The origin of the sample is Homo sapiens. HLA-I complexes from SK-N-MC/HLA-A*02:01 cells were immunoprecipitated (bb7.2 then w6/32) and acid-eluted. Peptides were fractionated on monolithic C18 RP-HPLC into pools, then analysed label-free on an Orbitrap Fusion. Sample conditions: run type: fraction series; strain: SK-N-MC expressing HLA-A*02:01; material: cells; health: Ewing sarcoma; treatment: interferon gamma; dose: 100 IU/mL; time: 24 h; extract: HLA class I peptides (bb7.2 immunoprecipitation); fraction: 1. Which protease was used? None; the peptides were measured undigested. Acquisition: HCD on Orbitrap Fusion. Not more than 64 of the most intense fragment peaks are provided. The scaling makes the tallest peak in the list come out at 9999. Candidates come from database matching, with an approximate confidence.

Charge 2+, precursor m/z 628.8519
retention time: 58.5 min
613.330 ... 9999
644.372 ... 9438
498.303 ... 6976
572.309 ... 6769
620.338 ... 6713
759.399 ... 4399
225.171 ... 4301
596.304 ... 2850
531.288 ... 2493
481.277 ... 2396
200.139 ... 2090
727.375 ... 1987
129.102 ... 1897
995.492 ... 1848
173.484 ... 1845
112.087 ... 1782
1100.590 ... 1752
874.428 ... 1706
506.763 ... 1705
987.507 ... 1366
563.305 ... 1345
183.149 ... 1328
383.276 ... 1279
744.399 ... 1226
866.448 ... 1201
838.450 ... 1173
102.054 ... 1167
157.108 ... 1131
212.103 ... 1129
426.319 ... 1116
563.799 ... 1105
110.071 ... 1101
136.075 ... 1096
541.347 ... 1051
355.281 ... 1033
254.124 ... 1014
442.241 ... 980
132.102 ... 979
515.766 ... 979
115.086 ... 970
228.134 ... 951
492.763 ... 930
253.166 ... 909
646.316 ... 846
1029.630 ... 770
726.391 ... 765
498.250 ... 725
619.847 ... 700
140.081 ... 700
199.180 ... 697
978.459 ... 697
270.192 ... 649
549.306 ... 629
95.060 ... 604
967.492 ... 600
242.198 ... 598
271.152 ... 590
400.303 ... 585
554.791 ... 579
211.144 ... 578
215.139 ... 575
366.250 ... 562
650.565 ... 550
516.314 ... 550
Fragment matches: 613.330 [b5], 644.372 [y5], 498.303 [b4], 620.338 [precursor-NH3++], 759.399 [y6], 596.304 [b5-NH3], 481.277 [b4-NH3], 727.375 [b6], 995.492 [b8-NH3], 112.087 [immonium R-NH3], 1100.590 [y9], 874.428 [y7], 506.763 [b8++], 987.507 [y8], 563.305 [b9++], 383.276 [b3], 866.448 [b7-NH3], 102.054 [immonium E], 355.281 [a3], 442.241 [b7++], 132.102 [y1], 253.166 [b2-NH3], 498.250 [b8-NH3++], 619.847 [precursor-H2O++], 270.192 [b2], 242.198 [a2], 271.152 [internal NR], 554.791 [b9-NH3++], 366.250 [b3-NH3]
Candidates:
* RLLDDNRELL [99%]
Mods: none
Precursor mass error: +0.6 ppm
Explained intensity: 60%
Protein match: Midasin (MDN1, Q9NU22)
Location: 1166-1175
Organism: Homo sapiens
Neutral mass: 1255.689 Da